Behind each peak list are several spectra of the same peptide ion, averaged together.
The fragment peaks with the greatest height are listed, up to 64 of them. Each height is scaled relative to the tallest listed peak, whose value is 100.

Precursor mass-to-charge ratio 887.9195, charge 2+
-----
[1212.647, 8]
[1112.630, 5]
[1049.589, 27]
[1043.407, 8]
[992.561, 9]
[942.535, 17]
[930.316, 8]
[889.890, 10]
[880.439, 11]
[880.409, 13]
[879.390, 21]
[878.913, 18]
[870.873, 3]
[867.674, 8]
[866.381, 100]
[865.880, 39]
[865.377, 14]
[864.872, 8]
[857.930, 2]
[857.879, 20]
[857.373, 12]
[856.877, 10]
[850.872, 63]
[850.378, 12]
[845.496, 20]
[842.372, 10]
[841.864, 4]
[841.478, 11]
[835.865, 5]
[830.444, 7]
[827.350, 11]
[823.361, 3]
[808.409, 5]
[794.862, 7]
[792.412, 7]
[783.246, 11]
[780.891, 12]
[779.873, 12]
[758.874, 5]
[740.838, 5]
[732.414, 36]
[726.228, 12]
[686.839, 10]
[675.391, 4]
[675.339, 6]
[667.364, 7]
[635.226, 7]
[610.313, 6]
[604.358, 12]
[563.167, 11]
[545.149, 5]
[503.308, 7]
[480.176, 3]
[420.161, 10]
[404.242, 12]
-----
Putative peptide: DTEGC[Carbamidomethyl]YGFIGATVGSIK (confidence 99%)
Modifications: carbamidomethylation on C5; Elemental formula: C77H119N19O27S; Monoisotopic mass: 1773.8244 Da; Share of listed intensity explained: 34%; Cleavages seen: 11 of 16
Identified fragments: 732.41: y(8) | 1049.59: y(11) | 879.39: precursor-NH3(2+) | 845.50: y(9) | 878.91: precursor-H2O(2+) | 726.23: b(6) | 604.36: y(6) | 404.24: y(4) | 779.87: y(15)(2+) | 563.17: b(5) | 783.25: b(7) | 686.84: y(13)(2+) | 992.56: y(10) | 1212.65: y(12) | 930.32: b(8) | 1043.41: b(9) | 503.31: y(5) | 545.15: b(5)-H2O | 675.39: y(7)

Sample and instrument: The analysed material came from Zea mays. Acquired with CID fragmentation.